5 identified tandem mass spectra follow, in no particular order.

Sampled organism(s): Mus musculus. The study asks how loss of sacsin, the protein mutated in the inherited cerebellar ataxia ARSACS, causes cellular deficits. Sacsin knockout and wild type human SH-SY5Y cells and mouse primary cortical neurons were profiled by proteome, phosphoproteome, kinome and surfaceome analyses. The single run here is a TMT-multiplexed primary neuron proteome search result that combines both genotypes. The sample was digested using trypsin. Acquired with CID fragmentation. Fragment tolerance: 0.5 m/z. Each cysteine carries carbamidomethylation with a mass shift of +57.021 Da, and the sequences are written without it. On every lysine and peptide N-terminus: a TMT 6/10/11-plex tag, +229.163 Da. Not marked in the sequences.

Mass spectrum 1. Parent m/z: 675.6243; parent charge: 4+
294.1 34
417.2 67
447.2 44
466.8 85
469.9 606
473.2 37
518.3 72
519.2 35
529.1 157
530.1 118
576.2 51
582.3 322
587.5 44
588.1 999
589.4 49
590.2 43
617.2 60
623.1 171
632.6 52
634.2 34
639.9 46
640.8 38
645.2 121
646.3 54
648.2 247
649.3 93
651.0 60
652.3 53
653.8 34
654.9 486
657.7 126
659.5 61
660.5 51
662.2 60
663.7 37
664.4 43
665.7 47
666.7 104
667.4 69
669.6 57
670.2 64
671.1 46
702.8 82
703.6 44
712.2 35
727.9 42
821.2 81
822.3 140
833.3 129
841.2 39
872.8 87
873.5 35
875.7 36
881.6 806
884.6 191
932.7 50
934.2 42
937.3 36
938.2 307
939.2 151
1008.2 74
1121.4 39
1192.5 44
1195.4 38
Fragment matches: 466.8: b6²⁺; 469.9: y9²⁺; 588.1: y5; 623.1: y15³⁺; 645.2: y6; 646.3: y6 13C; 648.2: y10²⁺; 652.3: b4-H2O; 670.2: b4; 702.8: b10²⁺; 712.2: y11²⁺; 833.3: b5; 841.2: y8; 872.8: b11-NH3²⁺ or b11-H2O²⁺; 881.6: b11²⁺; 884.6: y14²⁺; 938.2: y9; 939.2: y9 13C
Peptide matches: {"EVIVYVDDNQKPPVGEGLNR": "99%"}
Mods: only the fixed ones; Elemental formula: C114[13C]8H197N29[15N]2O37; Protein's organism: Mus musculus

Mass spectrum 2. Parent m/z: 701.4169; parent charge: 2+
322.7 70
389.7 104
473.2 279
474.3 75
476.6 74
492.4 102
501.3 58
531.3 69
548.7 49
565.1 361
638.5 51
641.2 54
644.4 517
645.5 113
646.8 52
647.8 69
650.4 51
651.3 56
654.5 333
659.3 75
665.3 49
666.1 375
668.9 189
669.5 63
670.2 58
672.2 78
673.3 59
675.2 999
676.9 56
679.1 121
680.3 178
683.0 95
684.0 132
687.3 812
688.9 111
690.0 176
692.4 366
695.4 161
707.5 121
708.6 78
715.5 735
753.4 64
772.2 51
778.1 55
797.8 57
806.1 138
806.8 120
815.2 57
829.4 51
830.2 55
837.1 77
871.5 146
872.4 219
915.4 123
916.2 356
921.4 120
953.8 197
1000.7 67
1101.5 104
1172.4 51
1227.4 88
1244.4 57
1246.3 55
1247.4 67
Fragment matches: 531.3: b3; 641.2: b4-H2O; 659.3: b4; 692.4: parent-H2O²⁺; 871.5: y7; 872.4: a6; 1000.7: y8; 1101.5: y9
Peptide matches: {"ATEQLQTILR": "90%"}
Mods: only the fixed ones; Elemental formula: C58[13C]4H109N16[15N]O19; Protein's organism: Mus musculus

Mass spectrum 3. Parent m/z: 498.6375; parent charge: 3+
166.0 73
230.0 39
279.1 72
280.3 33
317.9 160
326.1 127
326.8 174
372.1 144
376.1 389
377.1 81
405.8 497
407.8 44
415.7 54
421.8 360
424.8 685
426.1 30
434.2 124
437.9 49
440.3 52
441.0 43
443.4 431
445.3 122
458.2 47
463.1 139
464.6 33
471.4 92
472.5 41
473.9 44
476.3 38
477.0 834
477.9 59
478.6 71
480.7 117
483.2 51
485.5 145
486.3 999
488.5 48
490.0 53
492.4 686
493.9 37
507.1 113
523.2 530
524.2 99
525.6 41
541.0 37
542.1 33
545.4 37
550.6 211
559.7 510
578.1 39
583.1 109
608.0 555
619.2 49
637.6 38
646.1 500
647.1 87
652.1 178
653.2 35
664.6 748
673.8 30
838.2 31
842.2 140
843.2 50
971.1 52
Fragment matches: 326.8: y3²⁺; 372.1: b5²⁺; 376.1: y1 or y4²⁺; 421.8: b6²⁺; 424.8: y5²⁺; 477.0: b7-H2O²⁺; 486.3: b7²⁺; 492.4: parent-H2O³⁺; 523.2: y2; 524.2: y2 13C; 550.6: b8-H2O²⁺; 559.7: b8²⁺; 646.1: b4; 647.1: b4 13C; 652.1: y3; 653.2: y3 13C; 842.2: b6; 843.2: b6 13C
Peptide matches: {"TTTLPVEFK": "98%"}
Mods: only the fixed ones; Elemental formula: C64[13C]8H118N12[15N]2O19

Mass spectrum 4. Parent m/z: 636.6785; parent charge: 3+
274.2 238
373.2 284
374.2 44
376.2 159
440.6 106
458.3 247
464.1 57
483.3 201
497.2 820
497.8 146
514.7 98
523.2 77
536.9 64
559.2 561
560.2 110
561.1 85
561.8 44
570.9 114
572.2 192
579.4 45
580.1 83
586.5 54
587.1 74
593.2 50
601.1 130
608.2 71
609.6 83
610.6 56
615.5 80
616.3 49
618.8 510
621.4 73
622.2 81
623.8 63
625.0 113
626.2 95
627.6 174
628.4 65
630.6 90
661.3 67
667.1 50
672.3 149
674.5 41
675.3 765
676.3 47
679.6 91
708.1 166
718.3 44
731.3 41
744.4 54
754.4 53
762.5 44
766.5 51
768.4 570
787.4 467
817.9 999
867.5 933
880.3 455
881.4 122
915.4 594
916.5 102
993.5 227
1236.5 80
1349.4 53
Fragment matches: 274.2: y2; 373.2: y3; 374.2: y3 13C; 440.6: b6²⁺; 458.3: y7²⁺; 464.1: b2; 497.2: b7²⁺; 514.7: y8²⁺; 559.2: y4; 560.2: y4 13C; 572.2: y9²⁺; 601.1: y10²⁺; 618.8: b9²⁺; 630.6: parent-H2O³⁺; 672.3: y5; 674.5: y11²⁺; 675.3: b10²⁺; 708.1: b4; 766.5: y13²⁺; 768.4: b11²⁺; 787.4: y6; 817.9: b12²⁺; 867.5: b13²⁺; 880.3: b6; 881.4: b6 13C; 915.4: y7; 916.5: y7 13C; 993.5: b7; 1236.5: b9; 1349.4: b10
Peptide matches: {"FSPFGDIQDIWVVR": "99%"}
Mods: only the fixed ones; Elemental formula: C88[13C]4H135N20[15N]O23; Protein's organism: Mus musculus

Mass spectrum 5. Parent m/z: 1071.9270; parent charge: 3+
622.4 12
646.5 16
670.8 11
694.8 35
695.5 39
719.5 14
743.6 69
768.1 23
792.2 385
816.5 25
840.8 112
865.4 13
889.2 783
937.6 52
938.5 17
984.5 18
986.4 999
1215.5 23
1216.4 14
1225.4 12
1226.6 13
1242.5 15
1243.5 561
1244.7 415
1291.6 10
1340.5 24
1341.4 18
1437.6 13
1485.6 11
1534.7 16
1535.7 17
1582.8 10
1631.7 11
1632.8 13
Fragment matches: 694.8: y13²⁺; 743.6: y14²⁺; 768.1: b12²⁺; 792.2: y15²⁺; 816.5: b13²⁺; 840.8: y16²⁺; 889.2: y17²⁺; 937.6: y18²⁺; 984.5: y9; 986.4: y19²⁺; 1215.5: a9; 1243.5: b9; 1244.7: b9 13C; 1340.5: b10; 1341.4: b10 13C; 1437.6: b11; 1534.7: b12; 1535.7: b12 13C; 1582.8: y15
Peptide matches: {"RVNQSENSVPPPPPPPPPLPPPPPNPIR": "90%"}
Mods: only the fixed ones; Elemental formula: C145[13C]4H234N39[15N]O39; Protein's organism: Mus musculus